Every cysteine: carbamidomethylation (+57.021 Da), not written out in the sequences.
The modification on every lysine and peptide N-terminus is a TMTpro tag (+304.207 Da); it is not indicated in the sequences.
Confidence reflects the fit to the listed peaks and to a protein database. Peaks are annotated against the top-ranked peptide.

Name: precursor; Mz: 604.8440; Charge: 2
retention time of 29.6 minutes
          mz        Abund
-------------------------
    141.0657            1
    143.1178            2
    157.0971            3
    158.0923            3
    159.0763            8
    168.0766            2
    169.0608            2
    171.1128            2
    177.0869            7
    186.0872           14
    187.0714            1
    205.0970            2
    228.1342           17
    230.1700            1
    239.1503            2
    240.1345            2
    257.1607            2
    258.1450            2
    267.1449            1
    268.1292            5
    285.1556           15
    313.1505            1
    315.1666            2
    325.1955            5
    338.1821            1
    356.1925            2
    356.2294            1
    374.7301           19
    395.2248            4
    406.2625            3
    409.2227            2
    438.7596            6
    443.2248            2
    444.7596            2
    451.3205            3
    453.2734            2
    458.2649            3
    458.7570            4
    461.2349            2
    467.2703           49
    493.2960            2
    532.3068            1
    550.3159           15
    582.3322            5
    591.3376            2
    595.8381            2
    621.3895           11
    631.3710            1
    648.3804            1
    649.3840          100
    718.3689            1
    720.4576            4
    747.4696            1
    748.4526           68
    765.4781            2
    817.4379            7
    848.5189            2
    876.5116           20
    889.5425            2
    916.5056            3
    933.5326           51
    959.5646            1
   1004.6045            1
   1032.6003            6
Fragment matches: y2 177.0869, y5 461.2349, b1 406.2625, b2 493.2960, b3 550.3159, b4 649.3840, b5 748.4526, b6 876.5116, b7 933.5326, b8 1032.6003, y2-H2O 159.0763, y3-H2O 258.1450, y4-H2O 315.1666, y5-H2O 443.2248, b3-H2O 532.3068, b4-H2O 631.3710, b7-NH3 916.5056, a4 621.3895, a5 720.4576, a6 848.5189, a8 1004.6045, p-H2O++ 595.8381, VA-CO internal 143.1178, GV internal 157.0971, QG-CO internal 158.0923, VA internal 171.1128, QG internal 186.0872, VQ internal 228.1342, VQG internal 285.1556, QGVA internal 356.1925
Proposed sequence: TSGVVQGVAS
Reliability: 0.99
Chemical formula: C45[13C]7H90N12[15N]2O18
Theoretical neutral mass: 1207.6733 Da
Share of listed intensity explained: 71%
Backbone bonds with an ion: 8 of 9
Source protein: Beta-synuclein (Sncb, Q91ZZ3)
Measured neutral mass: 1207.673 Da
Residues the ladder does not order: A9-S10

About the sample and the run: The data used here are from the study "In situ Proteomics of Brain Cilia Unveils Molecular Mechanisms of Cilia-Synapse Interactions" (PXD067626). The sample under study is from Mus musculus. Recorded for this sample: extract: streptavidin-enriched biotinylated proteins; fraction: fraction 4. Digestion was done with trypsin. These are HCD spectra.